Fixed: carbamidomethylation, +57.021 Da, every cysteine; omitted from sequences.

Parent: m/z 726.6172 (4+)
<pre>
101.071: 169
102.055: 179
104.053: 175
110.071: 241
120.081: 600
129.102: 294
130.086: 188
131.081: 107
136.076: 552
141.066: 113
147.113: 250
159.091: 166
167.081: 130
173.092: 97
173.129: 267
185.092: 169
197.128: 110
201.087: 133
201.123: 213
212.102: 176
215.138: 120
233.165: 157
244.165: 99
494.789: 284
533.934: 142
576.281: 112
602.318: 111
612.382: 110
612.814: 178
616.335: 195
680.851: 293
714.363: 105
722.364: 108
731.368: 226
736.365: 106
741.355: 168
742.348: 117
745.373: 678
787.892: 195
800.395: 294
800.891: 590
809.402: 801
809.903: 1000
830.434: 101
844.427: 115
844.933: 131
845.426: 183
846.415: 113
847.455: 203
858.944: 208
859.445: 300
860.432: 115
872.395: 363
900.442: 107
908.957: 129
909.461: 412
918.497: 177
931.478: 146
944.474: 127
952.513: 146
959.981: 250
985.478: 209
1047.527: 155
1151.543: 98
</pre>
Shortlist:
1) IFHDLDMLTTVQEENEPVIYNRAR | 90%
Formula: C127H199N35O41S
Mass error: +3.9 ppm
Cleavages seen: 10 of 23
Protein match: Serine beta-lactamase-like protein LACTB, mitochondrial (LACTB, P83111)
Location: 350-373
Order taken from the database: I1-D6, N15-E16, P17-R24
Fragment ions: 101.071 Imm-Q, 102.055 Imm-E, 104.053 Imm-M, 110.071 Imm-H, 120.081 Imm-F, 136.076 Imm-Y, 173.129 int. TV-CO, 197.128 int. PV, 201.123 int. TV, 215.138 int. LT, 233.165 a2, 494.789 y8^2, 616.335 y10^2, 680.851 y11^2, 722.364 precursor-NH3^4, 736.365 y12-H2O^2, 741.355 b6, 745.373 y12^2, 800.395 y13-H2O^2, 800.891 y13-NH3^2, 809.402 y13^2, 809.903 y13^2 isotope, 858.944 y14^2, 859.445 y14^2 isotope, 872.395 b7, 909.461 y15^2, 959.981 y16^2, 985.478 b8

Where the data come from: The sample was obtained from Homo sapiens. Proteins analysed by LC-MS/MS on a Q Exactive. Experimental condition: method: Q Exactive, LC-MS/MS. The digest was prepared with trypsin. Peptide fragmentation: HCD.